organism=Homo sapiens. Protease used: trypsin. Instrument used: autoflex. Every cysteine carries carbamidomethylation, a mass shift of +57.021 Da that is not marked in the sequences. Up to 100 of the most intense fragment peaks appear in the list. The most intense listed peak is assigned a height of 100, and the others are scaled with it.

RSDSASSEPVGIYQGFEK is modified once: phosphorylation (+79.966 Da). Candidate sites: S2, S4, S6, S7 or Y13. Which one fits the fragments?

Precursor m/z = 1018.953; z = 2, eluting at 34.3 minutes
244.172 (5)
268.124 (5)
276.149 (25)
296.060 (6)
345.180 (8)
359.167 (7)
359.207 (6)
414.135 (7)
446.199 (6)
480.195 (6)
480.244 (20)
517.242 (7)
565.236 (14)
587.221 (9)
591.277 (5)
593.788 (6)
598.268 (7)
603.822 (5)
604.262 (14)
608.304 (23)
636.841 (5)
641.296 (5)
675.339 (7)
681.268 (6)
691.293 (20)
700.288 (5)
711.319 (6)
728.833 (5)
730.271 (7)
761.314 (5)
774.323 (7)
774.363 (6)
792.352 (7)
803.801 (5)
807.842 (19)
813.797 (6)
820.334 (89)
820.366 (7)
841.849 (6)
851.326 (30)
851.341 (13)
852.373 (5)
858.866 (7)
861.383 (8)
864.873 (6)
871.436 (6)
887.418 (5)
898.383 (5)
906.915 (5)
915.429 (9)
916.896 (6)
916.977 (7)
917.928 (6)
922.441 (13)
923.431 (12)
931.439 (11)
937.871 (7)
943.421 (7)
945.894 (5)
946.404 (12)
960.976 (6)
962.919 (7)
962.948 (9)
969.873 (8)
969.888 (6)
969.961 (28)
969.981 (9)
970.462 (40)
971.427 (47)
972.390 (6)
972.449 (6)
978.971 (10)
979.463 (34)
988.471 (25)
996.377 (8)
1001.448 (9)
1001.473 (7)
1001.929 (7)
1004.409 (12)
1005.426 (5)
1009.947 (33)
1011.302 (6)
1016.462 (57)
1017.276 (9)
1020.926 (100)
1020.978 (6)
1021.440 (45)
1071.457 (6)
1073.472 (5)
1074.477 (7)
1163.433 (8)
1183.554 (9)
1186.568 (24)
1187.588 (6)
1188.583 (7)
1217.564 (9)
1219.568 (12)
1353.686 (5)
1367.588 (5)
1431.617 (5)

With the modification on Y13 there is a fit to b8 at 820.334, b10 at 1016.462 and y8 at 1021.440; with it on S7 there is not. Judged by b8 at 820.334, b10 at 1016.462 and y8 at 1021.440, the fit is to Y13 and not to S6. The observation of b8 at 820.334, b10 at 1016.462 and y8 at 1021.440 is consistent with Y13 and inconsistent with S4. The site of modification is Y13; the peptide is RSDSASSEPVGIY(+79.97)QGFEK.

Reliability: firm, 99%
Peaks accounted for:
- 480.244: y4
- 608.304: y5
- 851.326: y6
- 1021.440: y8
- 1217.564: y10
- 359.167: b3
- 446.199: b4
- 517.242: b5
- 604.262: b6
- 691.293: b7
- 820.334: b8
- 1016.462: b10
- 1073.472: b11
- 1186.568: b12
- 593.788: b12²⁺
- 807.842: b15²⁺
- 945.894: b17²⁺
- 591.277: y5-NH3
- 946.404: y7-H2O
- 1004.409: y8-NH3
- 792.352: a8
- 988.471: a10
- 969.961: prec-H3PO4²⁺
- 1009.947: prec-H2O²⁺
- 970.462: prec-H3PO4²⁺ isotope
- 1074.477: b11 isotope